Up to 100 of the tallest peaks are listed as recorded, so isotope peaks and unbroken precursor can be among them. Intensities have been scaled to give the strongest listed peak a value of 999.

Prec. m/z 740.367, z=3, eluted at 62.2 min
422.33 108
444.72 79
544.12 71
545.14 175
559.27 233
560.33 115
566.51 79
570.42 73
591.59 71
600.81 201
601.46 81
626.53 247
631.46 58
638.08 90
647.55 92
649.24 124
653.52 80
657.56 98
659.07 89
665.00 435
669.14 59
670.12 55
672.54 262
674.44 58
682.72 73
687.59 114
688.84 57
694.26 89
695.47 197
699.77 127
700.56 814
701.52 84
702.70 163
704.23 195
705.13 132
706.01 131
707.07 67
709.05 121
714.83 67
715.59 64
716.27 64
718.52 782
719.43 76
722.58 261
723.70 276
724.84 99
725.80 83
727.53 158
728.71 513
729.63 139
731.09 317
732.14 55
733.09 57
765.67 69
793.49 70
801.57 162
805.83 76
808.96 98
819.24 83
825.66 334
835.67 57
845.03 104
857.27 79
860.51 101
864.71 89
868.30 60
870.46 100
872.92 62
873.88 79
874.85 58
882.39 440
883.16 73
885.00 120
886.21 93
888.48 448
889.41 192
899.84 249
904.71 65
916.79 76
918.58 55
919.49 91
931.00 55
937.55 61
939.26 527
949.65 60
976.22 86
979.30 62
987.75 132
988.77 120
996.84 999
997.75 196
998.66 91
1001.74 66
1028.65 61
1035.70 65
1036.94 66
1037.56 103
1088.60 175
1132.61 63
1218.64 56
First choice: NLDNLK[+57.0215]GTFASLSELHC[+57.0215]DK, highly likely, 85%; another sequence or form, less likely, 15%
Modified residues: carbamidomethylation on K6 and carbamidomethylation on C17
Formula: C94H151N27O33S
Calculated monoisotopic mass: 2218.0688 Da
Intensity explained: 35%
Bond coverage: 12 of 18
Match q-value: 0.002
Measured neutral mass: 2218.079 Da
Peak assignments:
y3+	422.33
y4+	559.27
y4+ isotope	560.33
b10++	566.51
b5+	570.42
b12-H2O++	657.56
y17+++	665.00
y5+	672.54
a6+	727.53
y13++	733.09
y6+	801.57
y14++	825.66
y7-H2O+	870.46
y15++	882.39
y7+	888.48
y7+ isotope	889.41
b16++	899.84
y16++	939.26
y17++	996.84
y9+	1088.60
b11+	1218.64

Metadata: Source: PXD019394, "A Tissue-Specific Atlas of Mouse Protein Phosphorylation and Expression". Origin (species): Mus musculus. Recorded for this sample: run type: fraction series; material: brain; extract: whole proteome, in-gel tryptic digest; fraction: 12. Enzyme used for proteolysis: trypsin. MS2 spectra: CID, acquired on LTQ Orbitrap. Fragment masses are of low resolution, good to about 0.5 m/z.